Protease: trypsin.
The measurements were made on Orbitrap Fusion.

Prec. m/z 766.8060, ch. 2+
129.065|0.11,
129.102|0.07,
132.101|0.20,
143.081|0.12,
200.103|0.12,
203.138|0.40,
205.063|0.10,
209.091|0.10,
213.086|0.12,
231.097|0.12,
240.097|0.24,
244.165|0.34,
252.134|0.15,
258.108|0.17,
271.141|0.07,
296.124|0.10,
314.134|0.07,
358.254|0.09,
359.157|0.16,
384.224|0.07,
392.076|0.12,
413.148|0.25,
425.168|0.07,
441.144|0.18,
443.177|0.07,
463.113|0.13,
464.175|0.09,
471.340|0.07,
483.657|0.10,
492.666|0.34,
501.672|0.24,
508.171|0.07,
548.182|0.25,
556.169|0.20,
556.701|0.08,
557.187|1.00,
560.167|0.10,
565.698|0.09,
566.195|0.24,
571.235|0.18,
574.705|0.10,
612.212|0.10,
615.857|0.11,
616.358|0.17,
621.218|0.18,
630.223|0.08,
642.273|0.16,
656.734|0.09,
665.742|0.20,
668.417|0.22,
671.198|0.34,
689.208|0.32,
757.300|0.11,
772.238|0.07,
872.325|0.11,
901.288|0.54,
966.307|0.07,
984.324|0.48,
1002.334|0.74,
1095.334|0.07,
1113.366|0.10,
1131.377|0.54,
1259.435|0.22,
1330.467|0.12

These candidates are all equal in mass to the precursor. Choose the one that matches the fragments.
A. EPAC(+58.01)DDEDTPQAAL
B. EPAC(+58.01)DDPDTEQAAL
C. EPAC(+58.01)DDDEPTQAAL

B.

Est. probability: 0.99
Ions assigned: {"y1": 132.101, "y2": 203.138, "b6": 689.208, "b8": 901.288, "b9": 1002.334, "b10": 1131.377, "b11": 1259.435, "b12": 1330.467, "y4-H2O": 384.224, "b2-H2O": 209.091, "b4-H2O": 441.144, "b5-H2O": 556.169, "b6-H2O": 671.198, "b9-H2O": 984.324, "b10-H2O": 1113.366, "internal-QAA": 271.141, "internal-PDT-H2O": 296.124, "internal-PDT": 314.134, "internal-TEQ": 359.157, "internal-C(+58.01)DD": 392.076, "internal-PDTE": 443.177, "internal-AC(+58.01)DD": 463.113, "internal-PAC(+58.01)DD": 560.167, "internal-PDTEQ": 571.235, "internal-PDTEQA": 642.273}